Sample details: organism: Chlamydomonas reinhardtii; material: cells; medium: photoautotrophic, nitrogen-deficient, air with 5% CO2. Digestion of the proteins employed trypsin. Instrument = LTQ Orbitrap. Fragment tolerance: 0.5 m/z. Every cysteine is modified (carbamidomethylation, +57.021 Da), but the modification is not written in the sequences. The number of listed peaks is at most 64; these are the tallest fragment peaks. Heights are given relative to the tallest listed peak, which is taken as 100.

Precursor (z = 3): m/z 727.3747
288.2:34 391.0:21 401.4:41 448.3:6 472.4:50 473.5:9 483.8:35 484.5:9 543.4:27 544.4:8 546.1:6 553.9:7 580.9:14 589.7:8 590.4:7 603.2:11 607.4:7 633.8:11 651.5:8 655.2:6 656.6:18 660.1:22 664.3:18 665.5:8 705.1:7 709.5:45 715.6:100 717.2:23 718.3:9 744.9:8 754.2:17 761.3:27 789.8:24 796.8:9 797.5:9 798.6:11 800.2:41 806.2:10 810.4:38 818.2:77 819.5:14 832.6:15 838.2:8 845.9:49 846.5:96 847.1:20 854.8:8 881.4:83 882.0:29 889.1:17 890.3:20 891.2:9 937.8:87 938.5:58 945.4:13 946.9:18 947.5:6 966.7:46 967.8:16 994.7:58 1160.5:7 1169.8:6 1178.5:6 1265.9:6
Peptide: (-17.03)-QPS(+79.97)LGGGGTPPTTPAAALAALLR
Confidence: 98%
Chemical formula: C93H155N26O32P
Calculated mass: 2179.1038 Da
Mass error: -0.7 ppm
Intensity explained: 68%
Measured neutral mass: 2179.102 Da
Stretches of unproven order: Q1-L4, T9-P10, P11-T13, P14-A15, A16-L18, L22-R23
Ion assignments: {"y2": 288.2, "y3": 401.4, "b5-H3PO4": 448.3, "y4": 472.4, "y4 13C": 473.5, "y10++": 483.8, "y5": 543.4, "y5 13C": 544.4, "b5": 546.1, "b6": 603.2, "b14-H3PO4++": 607.4, "y13++": 633.8, "y6 or b14++": 656.6, "b7": 660.1, "y7-H2O": 709.5, "b8": 717.2, "b8 13C": 718.3, "y16++": 761.3, "y17++": 789.8, "y8": 798.6, "b9-H2O": 800.2, "b19-H3PO4++": 806.2, "b18-H2O++": 810.4, "y18++": 818.2, "b18++": 819.5, "y19++": 846.5, "b19++": 854.8, "b20-H2O++": 881.4, "b20++": 890.3, "y21-H3PO4++ or b21-H2O++": 937.8, "b21++": 946.9, "y10": 966.7, "y10 13C": 967.8, "b22-H2O++": 994.7, "y13": 1265.9}